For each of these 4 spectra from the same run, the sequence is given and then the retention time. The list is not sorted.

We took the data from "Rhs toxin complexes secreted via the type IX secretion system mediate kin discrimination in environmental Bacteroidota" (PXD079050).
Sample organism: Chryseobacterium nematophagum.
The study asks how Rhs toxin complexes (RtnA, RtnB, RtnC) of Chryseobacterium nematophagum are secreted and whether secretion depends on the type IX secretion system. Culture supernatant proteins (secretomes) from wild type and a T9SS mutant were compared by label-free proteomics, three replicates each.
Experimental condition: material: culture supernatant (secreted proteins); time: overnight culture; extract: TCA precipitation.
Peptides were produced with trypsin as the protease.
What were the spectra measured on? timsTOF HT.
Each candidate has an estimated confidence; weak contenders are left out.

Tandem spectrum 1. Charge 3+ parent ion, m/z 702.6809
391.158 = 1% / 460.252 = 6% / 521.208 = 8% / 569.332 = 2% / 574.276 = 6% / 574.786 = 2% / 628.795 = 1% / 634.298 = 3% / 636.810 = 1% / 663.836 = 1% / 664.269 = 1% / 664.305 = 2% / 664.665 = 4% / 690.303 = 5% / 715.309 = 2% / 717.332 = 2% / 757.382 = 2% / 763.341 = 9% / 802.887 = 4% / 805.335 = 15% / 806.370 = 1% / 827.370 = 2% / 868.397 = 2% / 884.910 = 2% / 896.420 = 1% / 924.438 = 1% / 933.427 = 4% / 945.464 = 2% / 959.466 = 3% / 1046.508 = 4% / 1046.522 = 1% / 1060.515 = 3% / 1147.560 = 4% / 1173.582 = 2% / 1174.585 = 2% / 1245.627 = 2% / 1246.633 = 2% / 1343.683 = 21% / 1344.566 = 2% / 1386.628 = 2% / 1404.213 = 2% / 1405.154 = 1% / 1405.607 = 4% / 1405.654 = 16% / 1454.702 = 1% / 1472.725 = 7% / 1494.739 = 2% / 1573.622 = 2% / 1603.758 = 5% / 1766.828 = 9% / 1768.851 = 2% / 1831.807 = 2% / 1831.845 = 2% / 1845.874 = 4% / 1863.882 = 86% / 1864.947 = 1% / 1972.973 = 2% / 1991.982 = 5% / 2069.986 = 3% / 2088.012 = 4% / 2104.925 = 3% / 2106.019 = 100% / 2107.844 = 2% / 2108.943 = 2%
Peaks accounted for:
460.252	y(4)
690.303	y(6)
805.335	y(7)
933.427	y(8)
1046.508	y(9)
1147.560	y(10)
574.276	y(10)^2
1246.633	y(11)
1343.683	y(12)
1472.725	y(13)
1603.758	y(14)
1766.828	y(15)
1863.882	y(16)
1991.982	y(17)
664.665	y(17)^3
634.298	b(6)
763.341	b(7)
959.466	b(9)
1060.515	b(10)
1173.582	b(11)
663.836	y(12)-17^2
1454.702	y(13)-18
1845.874	y(16)-18
757.382	b(14)-18^2
2106.019	parent
521.208	internal PYME
717.332	internal PYMEPV
1174.585	b(11)+i
Likeliest peptide: GGKPYMEPVTLKDDN(+0.98)GEVR
Confidence in the match: 98%
Competing matches: none
Recorded at 30.3 min

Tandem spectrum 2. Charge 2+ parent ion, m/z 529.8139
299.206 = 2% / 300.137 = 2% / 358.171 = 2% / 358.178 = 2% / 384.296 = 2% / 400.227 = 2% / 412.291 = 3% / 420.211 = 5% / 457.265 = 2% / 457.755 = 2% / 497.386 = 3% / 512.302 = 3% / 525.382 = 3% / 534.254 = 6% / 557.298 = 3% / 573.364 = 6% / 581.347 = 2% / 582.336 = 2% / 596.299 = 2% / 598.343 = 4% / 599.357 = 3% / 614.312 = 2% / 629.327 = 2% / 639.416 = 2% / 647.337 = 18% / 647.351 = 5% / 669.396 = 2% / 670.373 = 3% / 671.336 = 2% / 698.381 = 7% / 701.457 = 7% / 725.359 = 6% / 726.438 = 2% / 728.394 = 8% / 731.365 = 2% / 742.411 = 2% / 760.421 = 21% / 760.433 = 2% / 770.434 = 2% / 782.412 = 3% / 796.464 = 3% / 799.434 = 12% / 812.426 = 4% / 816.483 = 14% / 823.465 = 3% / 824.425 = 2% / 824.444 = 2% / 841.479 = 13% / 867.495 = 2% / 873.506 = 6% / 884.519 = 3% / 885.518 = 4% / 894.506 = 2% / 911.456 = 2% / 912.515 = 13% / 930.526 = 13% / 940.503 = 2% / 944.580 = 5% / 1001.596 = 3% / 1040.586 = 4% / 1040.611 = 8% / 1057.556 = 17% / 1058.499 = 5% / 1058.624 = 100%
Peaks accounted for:
420.211	y(4)
534.254	y(5)
647.337	y(6)
760.421	y(7)
873.506	y(8)
930.526	y(9)
299.206	b(3)
412.291	b(4)
525.382	b(5)
639.416	b(6)
726.438	b(7)
841.479	b(8)
912.515	b(9)
629.327	y(6)-18
742.411	y(7)-18
823.465	b(8)-18
824.444	b(8)-17
894.506	b(9)-18
384.296	a(4)
884.519	a(9)
1058.624	parent
Likeliest peptide: KGIILNSDAK
Confidence in the match: 99%
Competing matches: none
Recorded at 23.1 min

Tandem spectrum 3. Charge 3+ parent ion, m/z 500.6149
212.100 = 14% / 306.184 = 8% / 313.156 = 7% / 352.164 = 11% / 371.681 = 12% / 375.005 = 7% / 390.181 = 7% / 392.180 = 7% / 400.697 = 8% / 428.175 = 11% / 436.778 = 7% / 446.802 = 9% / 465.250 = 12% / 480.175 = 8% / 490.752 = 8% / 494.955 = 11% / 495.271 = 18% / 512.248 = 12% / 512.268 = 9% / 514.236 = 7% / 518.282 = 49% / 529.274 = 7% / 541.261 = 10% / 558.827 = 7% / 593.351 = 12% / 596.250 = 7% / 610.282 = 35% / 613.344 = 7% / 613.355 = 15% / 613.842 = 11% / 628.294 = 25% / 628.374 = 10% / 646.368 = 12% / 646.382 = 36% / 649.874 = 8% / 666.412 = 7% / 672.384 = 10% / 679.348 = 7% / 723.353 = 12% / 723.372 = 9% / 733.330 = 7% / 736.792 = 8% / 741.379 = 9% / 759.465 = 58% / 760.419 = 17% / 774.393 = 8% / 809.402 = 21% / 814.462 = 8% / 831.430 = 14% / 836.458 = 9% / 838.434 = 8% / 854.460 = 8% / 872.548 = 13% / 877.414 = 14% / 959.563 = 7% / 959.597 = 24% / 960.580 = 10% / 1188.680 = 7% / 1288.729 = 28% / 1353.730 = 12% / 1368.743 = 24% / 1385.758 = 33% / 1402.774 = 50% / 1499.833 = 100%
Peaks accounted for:
518.282	y(4)
646.382	y(5)
759.465	y(6)
872.548	y(7)
436.778	y(7)^2
959.563	y(8)
1288.729	y(11)
1402.774	y(12)
212.100	b(2)
313.156	b(3)
428.175	b(4)
541.261	b(5)
628.294	b(6)
741.379	b(7)
854.460	b(8)
1353.730	b(12)
628.374	y(5)-18
1385.758	y(12)-17
610.282	b(6)-18
723.372	b(7)-18
836.458	b(8)-18
1499.833	parent
Likeliest peptide: PNTDISLLKIEEK
Confidence in the match: 99%
Competing matches: none
Recorded at 38.7 min

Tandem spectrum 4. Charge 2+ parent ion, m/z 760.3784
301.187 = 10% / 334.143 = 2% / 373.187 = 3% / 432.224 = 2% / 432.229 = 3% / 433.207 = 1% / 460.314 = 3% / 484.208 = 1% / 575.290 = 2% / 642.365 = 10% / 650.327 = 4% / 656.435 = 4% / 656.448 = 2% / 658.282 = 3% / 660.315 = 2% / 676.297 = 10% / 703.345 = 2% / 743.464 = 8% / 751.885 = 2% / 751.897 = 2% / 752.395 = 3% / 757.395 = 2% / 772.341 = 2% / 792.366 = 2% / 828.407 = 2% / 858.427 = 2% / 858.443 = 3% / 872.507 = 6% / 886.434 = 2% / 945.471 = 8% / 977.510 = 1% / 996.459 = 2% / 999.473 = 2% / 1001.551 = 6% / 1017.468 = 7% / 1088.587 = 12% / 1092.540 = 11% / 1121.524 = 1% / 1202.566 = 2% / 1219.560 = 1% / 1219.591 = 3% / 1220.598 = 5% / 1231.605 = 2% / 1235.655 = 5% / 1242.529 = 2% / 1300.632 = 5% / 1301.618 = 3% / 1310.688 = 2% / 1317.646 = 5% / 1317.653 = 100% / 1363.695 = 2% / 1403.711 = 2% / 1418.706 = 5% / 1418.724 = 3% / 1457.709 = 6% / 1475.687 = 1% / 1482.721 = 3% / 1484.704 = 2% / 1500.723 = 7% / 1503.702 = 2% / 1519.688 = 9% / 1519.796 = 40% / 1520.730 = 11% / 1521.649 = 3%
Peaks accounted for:
301.187	y(3)
432.229	y(4)
642.365	y(6)
757.395	y(7)
858.443	y(8)
945.471	y(9)
1092.540	y(10)
1220.598	y(11)
1317.653	y(12)
1418.706	y(13)
575.290	b(5)
1219.560	b(11)
1300.632	y(12)-17
650.327	y(12)-18^2
373.187	internal PQF
676.297	internal PQFSTD
Likeliest peptide: TTPQFSTDPIMPGK
Confidence in the match: 99%
Competing matches: none
Recorded at 38.6 min